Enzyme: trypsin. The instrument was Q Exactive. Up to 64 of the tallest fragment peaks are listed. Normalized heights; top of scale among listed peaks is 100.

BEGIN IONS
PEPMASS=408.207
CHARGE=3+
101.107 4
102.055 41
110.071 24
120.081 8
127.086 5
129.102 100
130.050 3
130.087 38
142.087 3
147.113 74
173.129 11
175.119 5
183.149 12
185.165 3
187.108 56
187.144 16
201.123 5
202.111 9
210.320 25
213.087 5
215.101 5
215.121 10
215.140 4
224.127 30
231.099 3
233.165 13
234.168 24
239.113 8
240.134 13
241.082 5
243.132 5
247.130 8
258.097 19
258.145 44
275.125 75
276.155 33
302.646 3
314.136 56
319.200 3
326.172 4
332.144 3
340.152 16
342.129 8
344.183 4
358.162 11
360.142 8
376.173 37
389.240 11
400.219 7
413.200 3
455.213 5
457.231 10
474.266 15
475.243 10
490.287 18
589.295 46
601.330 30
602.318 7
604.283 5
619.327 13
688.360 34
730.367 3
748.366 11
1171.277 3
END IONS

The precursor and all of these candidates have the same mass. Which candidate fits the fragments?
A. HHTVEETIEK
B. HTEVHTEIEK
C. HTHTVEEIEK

It is A, HHTVEETIEK. How many b and y ions match? 11 for A, 7 for B and 5 for C.

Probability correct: 99%
Ion assignments: 101.107: imm K, 102.055: imm E, 110.071: imm H, 129.102: y1-H2O+, 130.087: y1-NH3+, 147.113: y1+, 173.129: internal TV-CO, 187.144: internal TI-CO, 201.123: internal TV, 213.087: internal ET-H2O, 215.140: internal TI, 231.099: internal ET, 239.113: internal HT, 243.132: internal IE, 247.130: a2+, 258.145: y2-H2O+, 275.125: b2+, 276.155: y2+, 302.646: b5++, 326.172: internal ETI-H2O, 342.129: internal EET-H2O, 344.183: internal ETI, 358.162: b3-H2O+, 360.142: internal EET, 376.173: b3+, 389.240: y3+, 457.231: b4-H2O+, 475.243: b4+, 490.287: y4+, 604.283: b5+, 619.327: y5+, 730.367: y6-H2O+, 748.366: y6+